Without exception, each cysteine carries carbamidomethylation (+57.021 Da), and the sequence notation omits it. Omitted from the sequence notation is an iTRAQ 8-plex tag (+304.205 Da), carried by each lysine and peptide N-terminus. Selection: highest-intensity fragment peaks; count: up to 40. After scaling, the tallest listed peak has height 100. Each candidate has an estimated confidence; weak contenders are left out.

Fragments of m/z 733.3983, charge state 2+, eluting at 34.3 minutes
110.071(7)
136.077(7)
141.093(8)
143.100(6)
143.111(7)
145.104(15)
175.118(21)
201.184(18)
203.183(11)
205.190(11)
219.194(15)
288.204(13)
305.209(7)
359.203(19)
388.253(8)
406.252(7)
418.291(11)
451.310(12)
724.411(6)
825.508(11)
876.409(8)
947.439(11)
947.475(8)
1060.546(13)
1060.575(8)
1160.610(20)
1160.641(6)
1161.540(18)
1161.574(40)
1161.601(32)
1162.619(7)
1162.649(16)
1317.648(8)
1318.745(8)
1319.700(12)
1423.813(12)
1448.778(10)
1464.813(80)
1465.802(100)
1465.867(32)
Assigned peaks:
- 175.12: y1
- 288.20: y2
- 406.25: b1
- 724.41: prec-H2O²⁺
- 876.41: y7
- 947.48: y8
- 1060.55: y9
- 1160.61: b8-H2O
- 1161.57: b8-NH3
- 1465.80: prec
Ranking: {"TLAAEMQELR": 0.99}
PTMs: only the fixed ones
Elemental formula: C55[13C]7H108N17[15N]O20S
Precursor mass error: -6.3 ppm
Intensity explained: 35%
Bonds covered: 5 of 9
From protein: DBC1/CARP1 catalytically inactive NUDIX hydrolase domain-containing protein (CCAR2, A0ABI8A8M2)
Observed mass: 1464.782 Da
Residues the ladder does not order: A4-E8

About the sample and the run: The sample material stems from Felis catus. Sample conditions: time: 7 days post-infection. Proteins were cut into peptides with trypsin. Instrument: TripleTOF 5600.